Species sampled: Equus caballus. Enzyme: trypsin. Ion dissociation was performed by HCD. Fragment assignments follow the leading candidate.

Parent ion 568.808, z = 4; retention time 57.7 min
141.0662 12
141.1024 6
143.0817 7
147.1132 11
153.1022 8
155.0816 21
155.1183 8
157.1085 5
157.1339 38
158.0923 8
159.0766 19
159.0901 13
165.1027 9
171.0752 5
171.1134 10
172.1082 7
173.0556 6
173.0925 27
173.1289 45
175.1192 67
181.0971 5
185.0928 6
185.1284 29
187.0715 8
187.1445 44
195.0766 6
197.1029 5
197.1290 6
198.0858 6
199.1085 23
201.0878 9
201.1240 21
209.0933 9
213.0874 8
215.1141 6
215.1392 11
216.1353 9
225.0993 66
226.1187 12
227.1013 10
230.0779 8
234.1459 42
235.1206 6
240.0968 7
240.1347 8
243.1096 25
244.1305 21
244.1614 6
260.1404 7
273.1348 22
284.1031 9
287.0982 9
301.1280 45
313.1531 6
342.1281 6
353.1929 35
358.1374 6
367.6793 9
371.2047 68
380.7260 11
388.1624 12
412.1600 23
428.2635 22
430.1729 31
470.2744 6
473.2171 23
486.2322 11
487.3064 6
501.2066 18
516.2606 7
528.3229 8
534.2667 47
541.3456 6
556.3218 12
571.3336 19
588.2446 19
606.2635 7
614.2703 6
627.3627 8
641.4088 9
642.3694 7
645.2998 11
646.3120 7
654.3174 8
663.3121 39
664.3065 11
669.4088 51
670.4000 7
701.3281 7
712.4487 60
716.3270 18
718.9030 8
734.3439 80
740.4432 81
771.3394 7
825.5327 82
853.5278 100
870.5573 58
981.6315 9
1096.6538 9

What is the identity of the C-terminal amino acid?
Lysine [K].

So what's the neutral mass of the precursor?
(m/z − 1.00728) × 4 = 2271.203 Da.

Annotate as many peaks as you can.
147.1132 [y1] | 234.1459 [y2] | 371.2047 [y3] | 534.2667 [y4] | 663.3121 [y5] | 734.3439 [y6] | 367.6793 [y6++] | 646.3120 [y13++] | 185.1284 [b2] | 428.2635 [b4] | 541.3456 [b5] | 669.4088 [b6] | 740.4432 [b7] | 853.5278 [b8] | 981.6315 [b9] | 1096.6538 [b10] | 216.1353 [y2-H2O] | 353.1929 [y3-H2O] | 516.2606 [y4-H2O] | 645.2998 [y5-H2O] | 716.3270 [y6-H2O] | 157.1339 [a2] | 244.1614 [a3] | 641.4088 [a6] | 712.4487 [a7] | 825.5327 [a8] | 230.0779 [DGG internal] | 243.1096 [GGGA internal] | 287.0982 [DGGG internal] | 388.1624 [YHS internal] | 412.1600 [EYH-H2O internal] | 430.1729 [EYH internal]

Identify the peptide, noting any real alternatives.
LASRLQALKDGGGASLAEYHSK 99%

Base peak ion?
Identity of m/z 853.5278: b8 - the first 8 residues (LASRLQAL), charge 1+.

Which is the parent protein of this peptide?
Apolipoprotein A-I (APOA1, A0A9L0RR06), residues 182 to 203.